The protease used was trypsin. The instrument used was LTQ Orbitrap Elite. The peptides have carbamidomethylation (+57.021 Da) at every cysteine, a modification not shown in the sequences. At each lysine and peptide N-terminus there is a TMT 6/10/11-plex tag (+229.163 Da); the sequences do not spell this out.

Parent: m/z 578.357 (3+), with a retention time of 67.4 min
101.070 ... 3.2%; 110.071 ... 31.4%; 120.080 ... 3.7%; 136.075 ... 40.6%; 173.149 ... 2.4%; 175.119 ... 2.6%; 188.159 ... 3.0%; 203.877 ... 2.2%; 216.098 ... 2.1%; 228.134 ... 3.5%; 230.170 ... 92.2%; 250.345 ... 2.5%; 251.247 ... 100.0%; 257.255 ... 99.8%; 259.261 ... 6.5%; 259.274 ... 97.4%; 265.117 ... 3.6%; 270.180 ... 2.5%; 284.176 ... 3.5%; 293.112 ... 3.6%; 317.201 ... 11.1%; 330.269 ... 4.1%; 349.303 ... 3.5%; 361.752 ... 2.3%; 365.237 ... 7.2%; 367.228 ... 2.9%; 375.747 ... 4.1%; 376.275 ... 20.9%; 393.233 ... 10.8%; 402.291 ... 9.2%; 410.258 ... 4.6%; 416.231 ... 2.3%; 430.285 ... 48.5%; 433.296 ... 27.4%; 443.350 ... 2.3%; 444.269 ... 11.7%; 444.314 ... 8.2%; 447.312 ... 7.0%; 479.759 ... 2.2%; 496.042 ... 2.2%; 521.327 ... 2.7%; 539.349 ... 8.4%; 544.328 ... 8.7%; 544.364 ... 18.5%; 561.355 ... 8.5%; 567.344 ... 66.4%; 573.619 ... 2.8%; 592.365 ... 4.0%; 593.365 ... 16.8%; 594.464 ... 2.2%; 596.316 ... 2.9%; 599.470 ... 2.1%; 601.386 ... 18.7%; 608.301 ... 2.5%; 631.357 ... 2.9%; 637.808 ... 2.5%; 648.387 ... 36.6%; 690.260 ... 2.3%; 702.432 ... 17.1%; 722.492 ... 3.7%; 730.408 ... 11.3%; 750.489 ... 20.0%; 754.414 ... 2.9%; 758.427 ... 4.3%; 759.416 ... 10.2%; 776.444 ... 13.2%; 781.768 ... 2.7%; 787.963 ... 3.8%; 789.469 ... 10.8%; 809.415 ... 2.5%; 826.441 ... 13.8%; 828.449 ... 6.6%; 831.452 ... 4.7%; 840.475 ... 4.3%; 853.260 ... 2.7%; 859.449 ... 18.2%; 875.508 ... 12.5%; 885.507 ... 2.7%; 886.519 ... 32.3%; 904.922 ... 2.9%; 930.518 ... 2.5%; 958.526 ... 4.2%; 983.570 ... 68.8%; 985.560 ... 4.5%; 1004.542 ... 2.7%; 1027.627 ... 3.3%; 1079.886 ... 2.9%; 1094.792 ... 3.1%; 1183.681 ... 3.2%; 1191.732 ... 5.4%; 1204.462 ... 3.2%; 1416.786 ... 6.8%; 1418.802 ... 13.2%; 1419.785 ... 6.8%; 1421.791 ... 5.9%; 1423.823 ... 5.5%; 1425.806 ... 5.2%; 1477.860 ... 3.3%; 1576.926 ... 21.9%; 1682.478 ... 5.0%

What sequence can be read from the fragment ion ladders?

Given a precursor m/z of 578.357 and a charge of 3+, the neutral mass equals 1732.049 Da.

y ions read from the C-terminal end; the starting point is water plus a proton (19.018):
y1 376.275: +357.257 = K(+229.16)
y2 447.312: +71.037 = A
y3 544.364: +97.052 = P
y4 601.386: +57.022 = G
y5 702.432: +101.046 = T
y6 789.469: +87.037 = S
y7 886.519: +97.050 = P
y8 983.570: +97.051 = P
Last y ion to MH+: 749.49 = a gap that fits K(+229.16) + Y, after taking off the terminal +229.16 (order open)

Reading the b ions from the N-terminus, with a proton (1.007) as the start:
b1 393.233: +392.226 = Y with the terminal +229.16
b2 750.489: +357.256 = K(+229.16)

The sequence assigned to this spectrum is YKPPSTGPAK, and its computed mass is 1732.049 Da.

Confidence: 99%
Peak assignments: 230.170 -> intact tag | 983.570 -> y8 | 430.285 -> y2-NH3 | 136.075 -> immonium Y | 886.519 -> y7 | 376.275 -> y1 | 750.489 -> b2 | 601.386 -> y4 | 544.364 -> y3 | 702.432 -> y5 | 393.233 -> b1 | 789.469 -> y6 | 365.237 -> a1 | 447.312 -> y2 | 375.747 -> b2^2 | 722.492 -> a2